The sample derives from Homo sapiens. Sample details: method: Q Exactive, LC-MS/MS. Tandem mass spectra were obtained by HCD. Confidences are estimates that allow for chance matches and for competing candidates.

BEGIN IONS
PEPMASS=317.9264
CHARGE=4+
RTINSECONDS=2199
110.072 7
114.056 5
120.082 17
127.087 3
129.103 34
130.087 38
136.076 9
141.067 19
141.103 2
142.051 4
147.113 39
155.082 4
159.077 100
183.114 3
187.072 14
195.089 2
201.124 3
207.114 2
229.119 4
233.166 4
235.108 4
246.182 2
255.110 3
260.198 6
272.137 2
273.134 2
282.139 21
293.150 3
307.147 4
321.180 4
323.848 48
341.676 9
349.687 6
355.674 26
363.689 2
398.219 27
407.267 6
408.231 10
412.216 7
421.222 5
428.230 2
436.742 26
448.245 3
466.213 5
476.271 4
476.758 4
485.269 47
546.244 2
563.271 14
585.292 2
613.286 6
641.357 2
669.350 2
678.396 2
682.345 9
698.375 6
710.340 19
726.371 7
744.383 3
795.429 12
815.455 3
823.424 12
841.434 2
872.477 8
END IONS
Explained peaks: 147.113 = y1 | 260.198 = y2 | 407.267 = y3 | 678.396 = y5 | 815.455 = y6 | 408.231 = y6^2 | 872.477 = y7 | 436.742 = y7^2 | 485.269 = y8^2 | 323.848 = y8^3 | 229.119 = b2 | 129.103 = y1-H2O | 130.087 = y1-NH3 | 428.230 = y7-NH3^2 | 476.758 = y8-NH3^2 | 201.124 = a2 | 448.245 = internal PGHR | 563.271 = internal PGHRD | 710.340 = internal PGHRDF | 110.072 = H immonium | 120.082 = F immonium
Best candidate: IDAPGHRDFIK
Match confidence: 99%
Chemical formula: C57H89N17O16
Error: +7.2 ppm
Share of listed intensity explained: 48%
Bond coverage: 8 of 10
Observed mass: 1267.676 Da